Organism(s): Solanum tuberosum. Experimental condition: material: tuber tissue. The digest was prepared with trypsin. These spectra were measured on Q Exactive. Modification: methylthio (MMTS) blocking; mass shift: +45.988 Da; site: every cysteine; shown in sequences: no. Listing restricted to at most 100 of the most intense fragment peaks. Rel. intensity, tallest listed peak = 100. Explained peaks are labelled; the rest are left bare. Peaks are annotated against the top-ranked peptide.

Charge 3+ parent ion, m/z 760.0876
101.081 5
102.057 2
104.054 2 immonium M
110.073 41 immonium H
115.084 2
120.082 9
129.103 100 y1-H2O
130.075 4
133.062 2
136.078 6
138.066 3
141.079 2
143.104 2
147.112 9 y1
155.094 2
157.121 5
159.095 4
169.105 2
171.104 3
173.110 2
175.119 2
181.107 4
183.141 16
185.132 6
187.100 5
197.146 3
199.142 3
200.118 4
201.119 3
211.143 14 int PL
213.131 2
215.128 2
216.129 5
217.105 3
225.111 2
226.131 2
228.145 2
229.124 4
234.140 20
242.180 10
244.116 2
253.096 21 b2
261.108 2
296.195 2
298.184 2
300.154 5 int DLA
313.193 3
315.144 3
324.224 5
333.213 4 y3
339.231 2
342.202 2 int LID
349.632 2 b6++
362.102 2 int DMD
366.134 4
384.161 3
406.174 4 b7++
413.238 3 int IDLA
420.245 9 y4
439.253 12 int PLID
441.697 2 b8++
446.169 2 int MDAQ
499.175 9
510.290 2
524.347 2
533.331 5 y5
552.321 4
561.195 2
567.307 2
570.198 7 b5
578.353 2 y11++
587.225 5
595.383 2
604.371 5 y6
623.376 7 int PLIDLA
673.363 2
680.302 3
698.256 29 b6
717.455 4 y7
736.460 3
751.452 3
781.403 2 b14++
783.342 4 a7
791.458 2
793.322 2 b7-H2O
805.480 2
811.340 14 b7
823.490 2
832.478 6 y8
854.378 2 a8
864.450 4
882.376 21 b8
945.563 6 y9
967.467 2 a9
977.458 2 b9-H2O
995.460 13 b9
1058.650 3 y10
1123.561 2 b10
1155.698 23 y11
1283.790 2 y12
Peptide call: HDMDAQIALKPLIDLALSVSK - near certain
Formula: C101H172N26O31S | Intensity explained: 63% | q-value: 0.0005 | Residues whose order the peaks leave open: H1-D2, M3-A5, V19-S20